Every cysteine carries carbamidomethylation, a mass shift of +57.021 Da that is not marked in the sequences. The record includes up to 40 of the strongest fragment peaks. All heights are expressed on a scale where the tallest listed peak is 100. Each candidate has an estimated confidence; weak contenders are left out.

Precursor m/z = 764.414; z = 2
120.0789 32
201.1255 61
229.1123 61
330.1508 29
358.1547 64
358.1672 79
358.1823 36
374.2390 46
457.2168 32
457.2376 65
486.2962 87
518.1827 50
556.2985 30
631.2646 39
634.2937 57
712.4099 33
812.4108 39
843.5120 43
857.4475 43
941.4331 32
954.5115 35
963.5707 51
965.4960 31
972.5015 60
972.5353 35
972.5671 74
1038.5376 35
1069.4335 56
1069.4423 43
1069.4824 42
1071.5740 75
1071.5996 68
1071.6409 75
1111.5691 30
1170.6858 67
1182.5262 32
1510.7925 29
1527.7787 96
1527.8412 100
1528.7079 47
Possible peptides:
1. DLEVVENELLNLK | 0.90
PTMs: none
Share of listed intensity explained: 25%
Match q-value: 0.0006
Order not fixed by the main ion series: D1-E3, E6-L10, N11-K13
Fragment annotation: 374.2390 y(3)+; 972.5353 y(8)+; 1071.5996 y(9)+; 1170.6858 y(10)+; 358.1547 b(3)+; 457.2376 b(4)+; 556.2985 b(5)+; 712.4099 y(6)-NH3+; 954.5115 y(8)-H2O+; 201.1255 a(2)+

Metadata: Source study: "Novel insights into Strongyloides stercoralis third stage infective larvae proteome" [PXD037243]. Origin (species): Strongyloides stercoralis. Sample details: material: infective third-stage larvae (iL3); time: 3 days agar plate culture; extract: RapiGest SF in TEAB lysate, tryptic digest. The digestion used trypsin. MS instrument: TripleTOF 5600.